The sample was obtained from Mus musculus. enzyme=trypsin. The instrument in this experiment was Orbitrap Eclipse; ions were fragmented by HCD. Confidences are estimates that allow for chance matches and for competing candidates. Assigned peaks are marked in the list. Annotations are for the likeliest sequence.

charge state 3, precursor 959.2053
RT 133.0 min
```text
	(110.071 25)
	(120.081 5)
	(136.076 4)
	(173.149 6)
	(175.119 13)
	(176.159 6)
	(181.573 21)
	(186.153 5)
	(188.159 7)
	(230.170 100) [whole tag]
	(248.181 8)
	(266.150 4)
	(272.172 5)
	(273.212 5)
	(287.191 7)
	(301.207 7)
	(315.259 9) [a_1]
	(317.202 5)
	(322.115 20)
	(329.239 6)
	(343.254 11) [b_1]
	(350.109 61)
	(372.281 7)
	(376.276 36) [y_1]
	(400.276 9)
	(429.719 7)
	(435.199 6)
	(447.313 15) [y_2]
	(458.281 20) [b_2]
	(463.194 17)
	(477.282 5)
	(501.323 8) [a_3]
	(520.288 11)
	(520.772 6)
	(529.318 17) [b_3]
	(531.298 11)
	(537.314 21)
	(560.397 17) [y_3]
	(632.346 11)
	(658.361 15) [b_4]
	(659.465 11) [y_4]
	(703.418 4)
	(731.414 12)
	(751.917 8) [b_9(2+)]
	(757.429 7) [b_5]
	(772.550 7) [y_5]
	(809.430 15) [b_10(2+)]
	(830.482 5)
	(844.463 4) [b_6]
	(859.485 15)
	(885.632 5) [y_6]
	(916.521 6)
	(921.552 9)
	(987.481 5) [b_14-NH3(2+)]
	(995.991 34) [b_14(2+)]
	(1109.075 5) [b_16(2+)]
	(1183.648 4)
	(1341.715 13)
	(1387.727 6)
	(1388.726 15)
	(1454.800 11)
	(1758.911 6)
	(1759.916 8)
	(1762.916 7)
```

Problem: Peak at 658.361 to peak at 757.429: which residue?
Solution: Observed 99.068, residue mass 99.068, matched to valine (V).

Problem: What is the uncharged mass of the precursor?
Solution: In daltons, 2874.594, from (m/z − 1.00728) × 3.

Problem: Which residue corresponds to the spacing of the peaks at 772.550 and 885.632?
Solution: Observed difference: 113.082. Matching residue: leucine or isoleucine (L/I). Residue mass: 113.084.

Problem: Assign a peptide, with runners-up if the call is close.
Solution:
* (+229.16)-LDAEVSK(+229.16)WDDSGNDIIVLAK(+229.16) (very strong)

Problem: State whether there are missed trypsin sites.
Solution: Cleavage did not occur after K7; the total is 1.

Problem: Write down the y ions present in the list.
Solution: y1, y2, y3, y4, y5 and y6.

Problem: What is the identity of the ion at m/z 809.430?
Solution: m/z 809.430 is b_10(2+): the first 10 residues (LDAEVSKWDD), charge 2+.

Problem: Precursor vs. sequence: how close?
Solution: Calculation gives m/z 959.2055, hence an error of -0.2 ppm.